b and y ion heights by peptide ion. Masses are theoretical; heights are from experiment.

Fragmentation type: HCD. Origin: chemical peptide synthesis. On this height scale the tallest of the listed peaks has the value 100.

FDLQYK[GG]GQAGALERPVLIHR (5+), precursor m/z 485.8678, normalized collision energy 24
156.593 1 y2++
175.119 5 y1+
213.135 1 y3++
263.103 32 b2+
312.178 10 y2+
376.187 9 b3+
378.237 9 y9+++
401.916 7 y10+++
420.923 7 y11+++
425.262 10 y3+
444.602 12 y12+++
445.788 6 y7++
455.227 2 b6++
504.245 13 b4+
506.295 6 y14+++
510.309 31 y8++
538.346 4 y4+
566.851 52 y9++
587.008 10 y15+++
602.370 34 y10++
630.880 100 y11++
641.362 32 y16+++
666.399 99 y12++
667.309 6 b5+
684.048 7 y17+++
730.428 2 y13++
734.467 3 y6+
758.939 15 y14++
944.489 2 b16++

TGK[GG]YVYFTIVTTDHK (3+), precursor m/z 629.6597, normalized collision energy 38
147.113 20 y1+
159.076 9 b2+
200.103 3 y3++
284.172 100 y2+
350.685 3 y6++
399.199 26 y3+
401.214 35 b3+
500.246 30 y4+
564.278 29 b4+
601.294 87 y5+
663.346 49 b5+
700.362 99 y6+
813.446 33 y7+
826.409 39 b6+
914.494 39 y8+
973.478 11 b7+
1061.563 9 y9+
1074.526 11 b8+
1224.626 5 y10+

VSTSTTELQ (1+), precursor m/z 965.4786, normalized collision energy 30
147.076 51 y1+
260.160 100 y2+
288.155 18 b3+
389.203 17 y3+
490.251 33 y4+
577.283 18 b6+
591.298 12 y5+
678.330 22 y6+
706.325 30 b7+
779.378 19 y7+
819.409 28 b8+

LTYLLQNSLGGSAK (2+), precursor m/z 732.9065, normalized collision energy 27
147.113 6 y1+
215.139 14 b2+
218.150 5 y2+
305.182 3 y3+
362.203 6 y4+
378.202 38 b3+
419.225 17 y5+
431.225 3 y9++
487.767 8 y10++
491.286 28 b4+
532.309 7 y6+
544.309 6 y11++
604.370 6 b5+
619.341 17 y7+
625.841 24 y12++
676.364 4 y13++
733.384 64 y8+
861.442 92 y9+
933.504 3 b8+
974.527 100 y10+
1087.611 44 y11+
1250.674 27 y12+

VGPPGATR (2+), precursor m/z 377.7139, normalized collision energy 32
157.097 3 b2+
175.119 8 y1+
251.143 26 y5++
299.669 29 y6++
347.204 2 y3+
404.225 15 y4+
501.278 100 y5+
598.331 10 y6+
655.352 19 y7+

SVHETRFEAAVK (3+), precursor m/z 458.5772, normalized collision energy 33
147.113 70 y1+
159.113 100 y3++
187.108 10 b2+
246.181 12 y2+
324.167 12 b3+
461.261 11 y8++
493.738 17 b8++
525.783 17 y9++
529.257 25 b9++
564.775 11 b10++
594.312 41 y10++
921.515 8 y8+
1128.543 12 b10+

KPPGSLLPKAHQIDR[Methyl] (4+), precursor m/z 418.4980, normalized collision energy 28
189.135 20 y1+
226.155 14 b2+
304.162 6 y2+
326.854 13 y8+++
341.685 12 y5++
377.204 9 y6++
417.246 12 y3+
441.251 14 y7++
467.261 8 b5+
482.612 27 y13+++
489.778 100 y8++
514.963 32 y14+++
545.304 20 y4+
546.320 13 y9++
563.840 1 b11++
580.345 34 b6+
646.378 5 y11++
674.888 14 y12++
682.363 16 y5+
693.429 2 b7+
723.415 9 y13++
753.400 21 y6+
881.495 4 y7+
978.548 10 y8+

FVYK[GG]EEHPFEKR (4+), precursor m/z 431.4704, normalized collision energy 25
175.119 4 y1+
247.144 14 b2+
303.214 5 y2+
338.692 34 y5++
407.222 5 y6++
438.558 4 y9+++
471.743 5 y7++
492.913 100 y10+++
525.935 12 y11+++
536.265 15 y8++
579.325 3 y4+
657.333 10 y9++
676.378 9 y5+
738.865 3 y10++